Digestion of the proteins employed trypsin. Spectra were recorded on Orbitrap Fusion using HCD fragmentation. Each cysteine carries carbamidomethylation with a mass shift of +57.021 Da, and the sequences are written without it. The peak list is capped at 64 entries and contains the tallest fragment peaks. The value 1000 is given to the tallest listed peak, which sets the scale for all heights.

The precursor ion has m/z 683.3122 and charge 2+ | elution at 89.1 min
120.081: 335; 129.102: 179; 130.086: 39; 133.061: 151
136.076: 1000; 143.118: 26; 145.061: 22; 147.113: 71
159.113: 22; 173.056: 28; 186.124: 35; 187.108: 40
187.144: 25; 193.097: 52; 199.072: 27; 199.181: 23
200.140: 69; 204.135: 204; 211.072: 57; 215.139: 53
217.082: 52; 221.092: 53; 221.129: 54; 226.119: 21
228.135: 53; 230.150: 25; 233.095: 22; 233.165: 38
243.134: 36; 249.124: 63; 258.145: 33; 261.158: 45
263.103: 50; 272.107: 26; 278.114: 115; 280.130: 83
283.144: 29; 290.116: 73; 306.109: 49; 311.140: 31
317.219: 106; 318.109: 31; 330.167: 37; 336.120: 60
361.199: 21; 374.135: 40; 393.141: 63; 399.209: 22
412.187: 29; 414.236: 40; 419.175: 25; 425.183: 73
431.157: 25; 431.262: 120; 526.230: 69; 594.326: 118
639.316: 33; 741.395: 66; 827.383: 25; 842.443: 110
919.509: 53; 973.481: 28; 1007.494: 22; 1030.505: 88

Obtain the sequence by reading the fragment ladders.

The precursor sits at m/z 683.3122 with charge 2+, so the neutral mass is 1364.610 Da.

y fragments, read from the C-terminus, starting with one water and one proton (19.018):
y1 147.113: +128.095 = K
y2 204.135: +57.022 = G
y3 317.219: +113.084 = L/I
y4 431.262: +114.043 = N
y5 594.326: +163.064 = Y
y6 741.395: +147.069 = F
y7 842.443: +101.048 = T
y8 973.481: +131.038 = M
y9 1030.505: +57.024 = G
Between the last y ion and the whole peptide (MH+): 335.11 = residues left unassigned

b ions read from the N-terminal end; the starting point is a proton (1.007):
b2 173.056: +172.049 = a gap (could be D + G, in either order)
b3 336.120: +163.064 = Y
b4 393.141: +57.021 = G

Putting the steps together: [172.049]YGMTFYNLGK. This is not a full sequence. L is written for L/I.

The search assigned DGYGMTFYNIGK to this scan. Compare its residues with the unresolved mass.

Gap 172.049 -> DG (172.048)
Whole peptide: calculated 1364.607 Da, measured 1364.610.

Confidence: 0.99
Peak identities:
Imm-Y	136.076
Imm-F	120.081
y2	204.135
y1-H2O	129.102
y4	431.262
y5	594.326
int YN	278.114
y7	842.443
y3	317.219
y9	1030.505
int GMT	290.116
int FYN	425.183
y1	147.113
int TFYN	526.230
int NI-CO	200.140
y6	741.395
int TF	249.124
b4	393.141
b3	336.120
int TF-CO	221.129
int NI	228.135
int GY	221.092
int GY-CO	193.097
y4-NH3	414.236
y2-NH3	187.108
y1-NH3	130.086
y2-H2O	186.124
int FY	311.140
b3-H2O	318.109
int TFY	412.187
int FY-CO	283.144
b2	173.056
y8	973.481
int GMT-H2O	272.107
a2	145.061
int MT	233.095